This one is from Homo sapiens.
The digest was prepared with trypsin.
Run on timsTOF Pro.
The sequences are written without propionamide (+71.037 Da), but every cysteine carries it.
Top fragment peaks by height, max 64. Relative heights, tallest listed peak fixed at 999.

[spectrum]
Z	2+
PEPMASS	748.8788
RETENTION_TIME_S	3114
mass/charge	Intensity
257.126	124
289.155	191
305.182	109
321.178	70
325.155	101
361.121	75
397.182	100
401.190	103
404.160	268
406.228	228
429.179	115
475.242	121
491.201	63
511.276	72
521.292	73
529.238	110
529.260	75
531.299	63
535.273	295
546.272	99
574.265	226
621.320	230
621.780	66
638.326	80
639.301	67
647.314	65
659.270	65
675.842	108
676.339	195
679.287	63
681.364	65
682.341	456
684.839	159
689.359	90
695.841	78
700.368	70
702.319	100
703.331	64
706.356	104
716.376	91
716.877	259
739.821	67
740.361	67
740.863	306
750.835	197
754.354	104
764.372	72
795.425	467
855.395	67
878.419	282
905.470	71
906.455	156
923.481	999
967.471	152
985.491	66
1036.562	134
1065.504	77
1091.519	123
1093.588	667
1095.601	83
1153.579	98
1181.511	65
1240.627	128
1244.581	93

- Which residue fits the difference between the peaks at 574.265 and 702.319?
  The gap equals 128.054 and corresponds to glutamine (Q), which has a residue mass of 128.059.

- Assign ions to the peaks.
  257.126  b_3
305.182  y_3
397.182  b_5-CH4SO
404.160  b_4
406.228  y_4
535.273  y_5
546.272  a_6
574.265  b_6
638.326  b_7-CH4SO
675.842  y_12-H2O²⁺
676.339  y_12-NH3²⁺
682.341  y_6
684.839  y_12²⁺
702.319  b_7
716.877  precursor-CH4SO²⁺
740.361  precursor-NH3²⁺
795.425  y_7
905.470  y_8-H2O
906.455  y_8-NH3
923.481  y_8
1036.562  y_9
1091.519  b_10
1093.588  y_10
1240.627  y_11

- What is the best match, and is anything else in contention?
  AGQM(ox)GIQLFETSAK
Certainty: 99%

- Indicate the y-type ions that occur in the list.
  y3, y4, y5, y6, y7, y8, y9, y10, y11 and y12.

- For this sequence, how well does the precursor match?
  Theoretical m/z = 748.8743, thus error = +6.0 ppm.